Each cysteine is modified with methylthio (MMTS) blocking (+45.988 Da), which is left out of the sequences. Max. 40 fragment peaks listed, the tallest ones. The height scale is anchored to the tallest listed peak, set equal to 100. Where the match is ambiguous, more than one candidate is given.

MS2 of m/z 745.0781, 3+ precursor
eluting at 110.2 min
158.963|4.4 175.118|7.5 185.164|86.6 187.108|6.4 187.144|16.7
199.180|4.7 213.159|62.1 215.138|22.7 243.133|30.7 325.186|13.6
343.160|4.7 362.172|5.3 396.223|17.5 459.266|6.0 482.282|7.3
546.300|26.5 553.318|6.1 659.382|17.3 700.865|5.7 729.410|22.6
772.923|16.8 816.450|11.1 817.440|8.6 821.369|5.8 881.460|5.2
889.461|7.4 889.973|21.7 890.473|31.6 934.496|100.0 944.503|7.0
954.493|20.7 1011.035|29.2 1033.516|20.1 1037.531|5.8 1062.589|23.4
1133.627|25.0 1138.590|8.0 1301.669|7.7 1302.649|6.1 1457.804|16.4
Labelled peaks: y8 (934.496); a2 (185.164); b2 (213.159); y16²⁺ iso1 (890.473); internal IE (243.133); y18²⁺ (1011.035); y10 (1133.627); y9 (1062.589); internal IE-CO (215.138); y13²⁺ (729.410); y16²⁺ (889.973); y17²⁺ (954.493); internal PNIA (396.223); y14²⁺ (772.923); y13 (1457.804); internal PNI (325.186); y1 (175.118); y4 (482.282); y5 (553.318); y16-NH3²⁺ (881.460)
ID: VIIEFSSPNIAKPFHAGHLR
Assignment confidence: near certain
Elemental formula: C104H161N29O26 | Matched intensity: 75% | Cleavages seen: 11 of 19 | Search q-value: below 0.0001 | Source protein: Arginine--tRNA ligase, cytoplasmic (YDR341C, Q05506) | Protein's organism: Saccharomyces cerevisiae | Precursor neutral mass: 2232.212 Da

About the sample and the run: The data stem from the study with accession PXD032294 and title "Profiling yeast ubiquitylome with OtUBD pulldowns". Material from Saccharomyces cerevisiae was analysed. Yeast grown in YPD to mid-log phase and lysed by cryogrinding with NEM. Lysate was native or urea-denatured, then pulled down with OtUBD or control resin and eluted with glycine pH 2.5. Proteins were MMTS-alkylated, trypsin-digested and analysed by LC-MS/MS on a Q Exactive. Conditions of this sample: material: whole cell lysate, affinity pulldown eluate; medium: YPD; time: mid-exponential phase. The proteins were cleaved with trypsin. The instrument was Q Exactive.